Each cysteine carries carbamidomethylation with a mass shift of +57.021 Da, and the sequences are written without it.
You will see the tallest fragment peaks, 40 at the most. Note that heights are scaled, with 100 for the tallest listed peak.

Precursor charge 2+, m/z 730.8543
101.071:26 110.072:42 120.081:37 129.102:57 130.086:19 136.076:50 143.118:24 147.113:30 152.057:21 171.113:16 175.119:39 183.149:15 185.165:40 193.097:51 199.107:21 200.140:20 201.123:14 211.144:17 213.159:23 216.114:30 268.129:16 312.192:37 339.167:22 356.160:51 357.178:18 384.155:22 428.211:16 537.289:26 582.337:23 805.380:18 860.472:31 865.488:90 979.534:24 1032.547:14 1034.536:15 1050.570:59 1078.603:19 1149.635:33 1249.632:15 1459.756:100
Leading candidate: [Acetyl]-AATAAEVAASGSGEAR
Probability: 90%
Alternatives: none close
Theoretical neutral mass: 1459.6903 Da
Explained intensity: 10%
From protein: Hypoxia-inducible factor 1-alpha inhibitor (Hif1an, Q8BLR9)
Position in protein: 2-17
Organism: Mus musculus
Fragment matches: y1 at 175.12; b4-H2O at 339.17; y9 at 805.38; b4 at 357.18; b3-H2O at 268.13; b5 at 428.21

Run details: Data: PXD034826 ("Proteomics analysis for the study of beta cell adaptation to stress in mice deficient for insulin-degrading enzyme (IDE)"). The sample derives from Mus musculus. Conditions of this sample: strain: NOD; material: pancreatic islets. The digesting enzyme was trypsin. Analysis was carried out on timsTOF. The peak lists were processed by MaxQuant, which moves fragments of known charge to their 1+ m/z.